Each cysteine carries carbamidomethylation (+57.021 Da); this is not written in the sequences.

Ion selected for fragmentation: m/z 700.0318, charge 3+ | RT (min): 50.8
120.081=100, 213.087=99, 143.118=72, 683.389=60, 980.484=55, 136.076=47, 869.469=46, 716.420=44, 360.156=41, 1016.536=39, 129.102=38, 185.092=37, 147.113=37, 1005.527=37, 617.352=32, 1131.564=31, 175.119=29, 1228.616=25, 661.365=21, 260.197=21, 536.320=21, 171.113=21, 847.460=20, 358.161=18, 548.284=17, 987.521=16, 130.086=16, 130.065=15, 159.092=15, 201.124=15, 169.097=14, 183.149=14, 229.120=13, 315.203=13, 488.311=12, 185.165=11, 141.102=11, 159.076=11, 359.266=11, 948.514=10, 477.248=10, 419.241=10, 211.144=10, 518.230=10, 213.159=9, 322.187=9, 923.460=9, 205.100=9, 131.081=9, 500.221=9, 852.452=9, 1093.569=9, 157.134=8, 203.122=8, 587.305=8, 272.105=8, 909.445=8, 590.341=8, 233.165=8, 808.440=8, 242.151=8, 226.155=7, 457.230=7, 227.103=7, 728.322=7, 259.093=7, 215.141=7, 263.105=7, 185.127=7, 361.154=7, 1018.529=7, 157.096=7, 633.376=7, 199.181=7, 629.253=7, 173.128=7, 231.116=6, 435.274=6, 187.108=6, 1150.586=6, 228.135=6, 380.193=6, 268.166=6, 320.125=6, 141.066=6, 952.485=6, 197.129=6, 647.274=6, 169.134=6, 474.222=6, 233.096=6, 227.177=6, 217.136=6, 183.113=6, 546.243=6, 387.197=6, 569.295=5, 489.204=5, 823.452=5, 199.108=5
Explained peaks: 120.081 Imm-F; 129.102 y1-H2O; 130.086 y1-NH3; 141.102 a2; 147.113 y1; 169.097 b2; 228.135 GIG internal; 260.197 y2; 320.125 FDG internal; 358.161 VEE internal; 359.266 y3; 360.156 MVE internal; 380.193 LHE internal; 419.241 b4; 457.230 VEEV internal; 477.248 PLHE internal; 488.311 y4; 489.204 MVEE internal; 548.284 b5; 617.352 y5; 633.376 a6; 661.365 b6; 716.420 y6; 808.440 b7; 847.460 y7; 923.460 b8; 948.514 y8; 952.485 a9; 980.484 b9; 987.521 y9-H2O; 1005.527 y9; 1093.569 b10; 1150.586 b11
Shortlist:
#1 APLHEIFDGIGTMVEEVLK, 0.99
PTMs: none
Explained intensity: 41%
Cleavages seen: 16 of 18
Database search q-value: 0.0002
Observed mass: 2097.074 Da

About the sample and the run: Sample from Gallus gallus. Sample conditions: material: enrichment culture cell pellet from caecal digesta; treatment: 13C-labelled myo-inositol, 1 mM; dose: 1 mM; time: 8 hour incubation; medium: anaerobic minimal medium, 39 °C. The sample was digested using trypsin. Acquisition: HCD on Q Exactive HF.